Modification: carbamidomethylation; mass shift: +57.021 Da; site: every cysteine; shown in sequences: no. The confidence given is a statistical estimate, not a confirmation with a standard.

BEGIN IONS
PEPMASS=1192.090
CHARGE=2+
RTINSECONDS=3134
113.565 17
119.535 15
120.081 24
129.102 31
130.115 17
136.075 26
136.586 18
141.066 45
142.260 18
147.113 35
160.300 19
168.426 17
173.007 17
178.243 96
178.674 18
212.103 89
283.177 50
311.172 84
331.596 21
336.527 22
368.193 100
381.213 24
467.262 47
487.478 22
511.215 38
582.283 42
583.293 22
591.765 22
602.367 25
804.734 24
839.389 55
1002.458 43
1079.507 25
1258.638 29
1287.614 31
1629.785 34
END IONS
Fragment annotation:
129.102	y1-18
136.075	Imm-Y
141.066	b2
147.113	y1
212.103	b3
283.177	a4
311.172	b4
368.193	b5
381.213	y3
467.262	b6
582.283	b7
839.389	y8
1002.458	y9
1287.614	y12
Possible sequences:
1. [+26.0157]-GGAVGVDLSNSLTALYGDNTAYAK (toss-up, 40%)
Neutral mass: 2382.165 Da

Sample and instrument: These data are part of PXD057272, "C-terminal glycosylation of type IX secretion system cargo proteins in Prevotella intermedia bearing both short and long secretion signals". In terms of species, the sample is from Prevotella intermedia ATCC 25611 = DSM 20706. Experimental condition: strain: ATCC 25611; medium: brain-heart infusion and tryptic soy broth with hemin, vitamin K and cysteine; time: 24 h growth. The protease here was trypsin. MS used: Orbitrap Fusion Lumos.